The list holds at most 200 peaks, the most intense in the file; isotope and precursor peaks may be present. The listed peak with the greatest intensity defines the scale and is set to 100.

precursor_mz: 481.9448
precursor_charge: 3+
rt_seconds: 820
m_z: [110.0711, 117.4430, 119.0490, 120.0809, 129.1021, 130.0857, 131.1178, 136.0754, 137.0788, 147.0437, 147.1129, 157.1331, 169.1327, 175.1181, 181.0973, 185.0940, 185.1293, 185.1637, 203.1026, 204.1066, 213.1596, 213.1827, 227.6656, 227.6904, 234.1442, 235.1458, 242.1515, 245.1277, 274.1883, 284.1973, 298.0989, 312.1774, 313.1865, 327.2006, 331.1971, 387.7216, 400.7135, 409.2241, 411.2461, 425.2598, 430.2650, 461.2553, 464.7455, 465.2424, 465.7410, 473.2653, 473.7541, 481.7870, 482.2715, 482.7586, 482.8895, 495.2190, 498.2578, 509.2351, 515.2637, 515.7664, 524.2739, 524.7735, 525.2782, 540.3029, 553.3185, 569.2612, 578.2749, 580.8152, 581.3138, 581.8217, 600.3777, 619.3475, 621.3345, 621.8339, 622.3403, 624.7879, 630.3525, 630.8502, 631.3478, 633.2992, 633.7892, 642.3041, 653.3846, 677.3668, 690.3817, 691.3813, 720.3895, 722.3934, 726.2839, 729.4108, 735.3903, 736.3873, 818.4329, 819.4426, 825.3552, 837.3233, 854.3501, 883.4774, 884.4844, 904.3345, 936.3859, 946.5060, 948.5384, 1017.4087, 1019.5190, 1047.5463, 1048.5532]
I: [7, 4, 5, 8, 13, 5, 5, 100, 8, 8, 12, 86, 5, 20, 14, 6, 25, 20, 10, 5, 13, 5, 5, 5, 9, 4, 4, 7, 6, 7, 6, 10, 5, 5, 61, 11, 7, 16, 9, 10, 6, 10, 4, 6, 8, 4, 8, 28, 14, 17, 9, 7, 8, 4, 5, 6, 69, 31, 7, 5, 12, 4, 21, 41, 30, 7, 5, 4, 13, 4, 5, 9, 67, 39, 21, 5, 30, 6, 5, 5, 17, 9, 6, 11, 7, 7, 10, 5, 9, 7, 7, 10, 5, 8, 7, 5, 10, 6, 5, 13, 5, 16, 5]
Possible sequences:
1. AIVITQQHQIHR - 99%
Elemental formula: C63H106N22O17
Precursor error: +1.3 ppm
Share of listed intensity explained: 47%
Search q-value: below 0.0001
Organism: Homo sapiens
Fragment assignments:
157.1331,a2
524.2739,y8^2
630.3525,y10^2
580.8152,y9^2
630.8502,y10^2+i
524.7735,y8^2+i
581.3138,y9^2+i
185.1293,b2
631.3478,y10^2+2i
175.1181,y1
185.1637,internal IV-28
690.3817,y5
1047.5463,y8
213.1596,internal IV
621.3345,y10-18^2
553.3185,y4
312.1774,y2
425.2598,y3
818.4329,y6
691.3813,y5+i
473.7541,y7^2
819.4426,y6+i
110.0711,imm(H)
525.2782,y8^2+2i
284.1973,b3
515.7664,y8-17^2
946.5060,y7
465.2424,y7-17^2
622.3403,y10-18^2+2i
515.2637,y8-18^2
1048.5532,y8+i
621.8339,y10-18^2+i
242.1515,internal QI

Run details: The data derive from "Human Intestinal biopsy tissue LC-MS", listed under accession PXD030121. Source organism: Homo sapiens. Conditions of this sample: material: colon biopsy tissue; clinical group: severe ulcerative colitis; treatment: none (no infliximab history). Proteins were digested with trypsin. MS instrument: Orbitrap Exploris 480 | fragmentation: HCD.